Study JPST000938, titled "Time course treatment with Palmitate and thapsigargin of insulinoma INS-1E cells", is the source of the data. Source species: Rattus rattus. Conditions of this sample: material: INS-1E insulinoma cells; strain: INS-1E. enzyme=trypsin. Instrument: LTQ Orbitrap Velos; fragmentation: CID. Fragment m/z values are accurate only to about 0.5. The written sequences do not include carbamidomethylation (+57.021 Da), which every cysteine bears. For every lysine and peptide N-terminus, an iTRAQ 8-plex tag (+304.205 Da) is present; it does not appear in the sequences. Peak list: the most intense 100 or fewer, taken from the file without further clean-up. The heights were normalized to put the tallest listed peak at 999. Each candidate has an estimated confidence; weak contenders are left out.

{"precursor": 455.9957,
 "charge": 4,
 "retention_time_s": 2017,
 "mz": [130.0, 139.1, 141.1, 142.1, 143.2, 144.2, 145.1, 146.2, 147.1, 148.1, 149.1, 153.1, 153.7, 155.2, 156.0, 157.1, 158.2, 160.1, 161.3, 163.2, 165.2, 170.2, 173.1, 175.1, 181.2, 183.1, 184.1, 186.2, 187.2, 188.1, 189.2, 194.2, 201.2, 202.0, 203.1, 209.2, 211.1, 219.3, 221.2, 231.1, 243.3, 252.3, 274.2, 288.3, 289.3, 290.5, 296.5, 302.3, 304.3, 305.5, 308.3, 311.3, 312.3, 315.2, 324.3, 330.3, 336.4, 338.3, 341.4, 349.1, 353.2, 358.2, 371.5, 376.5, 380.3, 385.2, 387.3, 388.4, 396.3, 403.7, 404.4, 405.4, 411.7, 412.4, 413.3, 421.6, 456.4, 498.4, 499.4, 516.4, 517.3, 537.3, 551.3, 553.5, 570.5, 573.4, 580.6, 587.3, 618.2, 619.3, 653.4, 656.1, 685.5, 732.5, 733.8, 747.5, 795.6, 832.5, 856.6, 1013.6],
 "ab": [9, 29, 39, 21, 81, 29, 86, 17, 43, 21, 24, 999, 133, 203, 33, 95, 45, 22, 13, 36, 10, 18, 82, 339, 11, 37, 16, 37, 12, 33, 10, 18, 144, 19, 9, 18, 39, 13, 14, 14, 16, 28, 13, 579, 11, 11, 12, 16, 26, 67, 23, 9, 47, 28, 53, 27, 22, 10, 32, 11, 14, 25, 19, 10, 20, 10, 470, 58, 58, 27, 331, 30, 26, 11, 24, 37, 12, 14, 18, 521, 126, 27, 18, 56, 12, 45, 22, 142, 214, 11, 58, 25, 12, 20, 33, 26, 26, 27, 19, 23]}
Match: VVDRDSEEAEVIR (99%)
Theoretical neutral mass: 1819.9583 Da | Explained intensity: 46% | Bond coverage: 7 of 12 | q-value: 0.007 | Residues whose order the peaks leave open: V2-E7
Identified fragments: 175.1 y1, 288.3 y2, 387.3 y3, 516.4 y4, 587.3 y5, 404.4 b1, 553.5 b7²⁺, 653.4 b9²⁺, 157.1 y1-H2O, 618.2 b8²⁺ or b3, 388.4 y3 iso1, 405.4 b1 iso1, 517.3 y4 iso1